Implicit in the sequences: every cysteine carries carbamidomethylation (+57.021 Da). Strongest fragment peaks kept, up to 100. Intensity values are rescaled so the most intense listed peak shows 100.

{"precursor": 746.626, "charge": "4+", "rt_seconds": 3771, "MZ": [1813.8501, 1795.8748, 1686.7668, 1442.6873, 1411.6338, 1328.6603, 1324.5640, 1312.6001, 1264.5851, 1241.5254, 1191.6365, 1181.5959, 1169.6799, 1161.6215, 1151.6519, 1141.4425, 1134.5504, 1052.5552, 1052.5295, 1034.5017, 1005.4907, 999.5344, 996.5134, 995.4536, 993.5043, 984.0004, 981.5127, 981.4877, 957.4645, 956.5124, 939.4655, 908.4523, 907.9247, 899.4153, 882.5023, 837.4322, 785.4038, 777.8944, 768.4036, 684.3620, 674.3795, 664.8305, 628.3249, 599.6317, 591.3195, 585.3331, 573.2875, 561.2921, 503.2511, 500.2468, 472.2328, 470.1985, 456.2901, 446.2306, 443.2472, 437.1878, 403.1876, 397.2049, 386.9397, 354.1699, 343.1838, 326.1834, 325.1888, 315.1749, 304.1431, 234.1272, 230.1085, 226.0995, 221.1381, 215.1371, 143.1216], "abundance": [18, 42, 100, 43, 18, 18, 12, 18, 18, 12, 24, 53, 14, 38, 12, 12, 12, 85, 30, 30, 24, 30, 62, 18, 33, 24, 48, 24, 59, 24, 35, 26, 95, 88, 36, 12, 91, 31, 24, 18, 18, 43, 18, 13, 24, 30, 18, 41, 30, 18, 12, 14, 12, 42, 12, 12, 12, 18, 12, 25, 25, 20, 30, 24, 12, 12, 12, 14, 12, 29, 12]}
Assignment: LTQLEAELTAVQDENFNANHALSGLER
ID confidence: 99%
Chemical formula: C127H203N37O46
Calculated monoisotopic mass: 2982.4683 Da
Share of listed intensity explained: 52%
Cleavages seen: 14 of 26
Organism: Mus musculus
Measured neutral mass: 2982.475 Da
Order not fixed by the main ion series: L1-T2, Q3-L4, A6-E7, L8-T9, D13-E14, N17-A18, N19-A21, S23-R27
Ions assigned:
1686.77 → y15
907.92 → y16 2+
785.40 → b7
899.42 → y16-NH3 2+
1052.56 → b10-H2O
996.51 → y9
957.46 → y17 2+
1181.60 → y11
981.51 → b9-H2O
664.83 → y12 2+
1442.69 → y13
561.29 → y5
325.19 → b3-H2O
1034.50 → y19-H2O 2+
585.33 → b5
999.53 → b9
215.14 → b2
674.38 → y6
1328.66 → y12
1312.60 → y24-NH3 2+
1264.59 → y23 2+
437.19 → internal NANH
456.29 → b4
1151.65 → b11-H2O

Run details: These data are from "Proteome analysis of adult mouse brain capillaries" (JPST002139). Derived from Mus musculus. The sample: time: adult. Enzymatic digestion was performed using trypsin. What were the spectra measured on? TripleTOF 5600.